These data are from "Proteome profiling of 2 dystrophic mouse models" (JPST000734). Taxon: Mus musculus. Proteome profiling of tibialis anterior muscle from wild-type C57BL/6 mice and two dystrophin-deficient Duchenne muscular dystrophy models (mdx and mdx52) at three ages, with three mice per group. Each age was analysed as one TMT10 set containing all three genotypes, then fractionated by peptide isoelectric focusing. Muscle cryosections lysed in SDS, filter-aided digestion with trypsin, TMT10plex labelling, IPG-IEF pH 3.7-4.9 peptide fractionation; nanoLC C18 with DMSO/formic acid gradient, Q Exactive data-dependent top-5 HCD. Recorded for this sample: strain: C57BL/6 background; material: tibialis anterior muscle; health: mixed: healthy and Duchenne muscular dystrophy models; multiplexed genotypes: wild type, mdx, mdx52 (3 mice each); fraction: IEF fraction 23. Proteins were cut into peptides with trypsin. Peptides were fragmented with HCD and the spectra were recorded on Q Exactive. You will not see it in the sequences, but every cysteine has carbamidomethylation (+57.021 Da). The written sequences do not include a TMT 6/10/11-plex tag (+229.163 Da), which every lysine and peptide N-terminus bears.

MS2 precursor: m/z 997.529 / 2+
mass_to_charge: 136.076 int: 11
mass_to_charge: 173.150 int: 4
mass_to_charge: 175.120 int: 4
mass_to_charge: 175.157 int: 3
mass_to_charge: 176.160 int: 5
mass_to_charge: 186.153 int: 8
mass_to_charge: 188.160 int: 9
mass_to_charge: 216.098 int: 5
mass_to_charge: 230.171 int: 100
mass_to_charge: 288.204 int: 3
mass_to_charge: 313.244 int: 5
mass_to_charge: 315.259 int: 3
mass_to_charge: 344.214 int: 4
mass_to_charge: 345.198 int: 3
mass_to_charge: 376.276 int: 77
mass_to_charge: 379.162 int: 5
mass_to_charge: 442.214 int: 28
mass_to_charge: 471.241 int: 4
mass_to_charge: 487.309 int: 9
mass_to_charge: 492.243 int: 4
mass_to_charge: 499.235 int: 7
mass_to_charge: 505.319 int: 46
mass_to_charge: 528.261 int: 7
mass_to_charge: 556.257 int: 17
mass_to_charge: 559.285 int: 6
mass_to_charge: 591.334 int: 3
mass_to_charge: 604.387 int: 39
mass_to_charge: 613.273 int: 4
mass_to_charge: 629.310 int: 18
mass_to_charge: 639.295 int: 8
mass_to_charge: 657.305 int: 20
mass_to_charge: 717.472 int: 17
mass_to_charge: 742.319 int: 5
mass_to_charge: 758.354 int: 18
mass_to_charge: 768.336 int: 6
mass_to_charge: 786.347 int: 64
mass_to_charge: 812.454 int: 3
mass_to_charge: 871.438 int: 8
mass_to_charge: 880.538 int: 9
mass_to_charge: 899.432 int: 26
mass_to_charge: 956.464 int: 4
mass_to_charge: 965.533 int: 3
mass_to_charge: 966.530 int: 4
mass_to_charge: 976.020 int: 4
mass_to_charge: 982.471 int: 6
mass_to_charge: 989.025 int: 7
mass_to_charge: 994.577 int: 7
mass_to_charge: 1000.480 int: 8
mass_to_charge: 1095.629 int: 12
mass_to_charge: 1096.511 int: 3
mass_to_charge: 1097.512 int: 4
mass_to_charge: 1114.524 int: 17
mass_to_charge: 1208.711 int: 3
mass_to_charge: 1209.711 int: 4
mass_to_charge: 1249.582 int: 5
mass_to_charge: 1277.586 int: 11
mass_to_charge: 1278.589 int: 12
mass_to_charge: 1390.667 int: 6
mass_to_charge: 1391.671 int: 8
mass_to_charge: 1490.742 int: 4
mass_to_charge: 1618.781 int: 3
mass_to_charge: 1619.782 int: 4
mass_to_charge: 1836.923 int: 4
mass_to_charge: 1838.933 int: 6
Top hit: DD[-18.0106]GGTEITNYIVEK
How sure: 85%
Other contenders: something unlisted, probability 15%
Modifications: dehydration on D2; Chemical formula: C82[13C]8H142N18[15N]2O30; Calculated monoisotopic mass: 1993.0410 Da; Share of listed intensity explained: 87%; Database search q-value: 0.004; Protein match: Titin (Ttn, A2ASS6); Residues: 30556-30569; Order not shown by the fragments: none
Assigned peaks:
y1: 376.276
y2: 505.319
y3: 604.387
y4: 717.472
y5: 880.538
y6: 994.577
y7: 1095.629
y8: 1208.711
b1: 345.198
b2: 442.214
b3: 499.235
b4: 556.257
b5: 657.305
b6: 786.347
b7: 899.432
b8: 1000.480
b9: 1114.524
b10: 1277.586
b11: 1390.667
b13: 1618.781
y2-H2O: 487.309
b5-H2O: 639.295
b6-H2O: 768.336
b8-H2O: 982.471
b9-H2O: 1096.511
a3: 471.241
a4: 528.261
a5: 629.310
a6: 758.354
a7: 871.438
precursor-NH3^2+: 989.025
int. TN: 216.098
int. TNY: 379.162
int. ITNY: 492.243
imm. Y: 136.076
intact tag: 230.171
b9-H2O M+1: 1097.512
y8 M+1: 1209.711
b10 M+1: 1278.589
b11 M+1: 1391.671
b13 M+1: 1619.782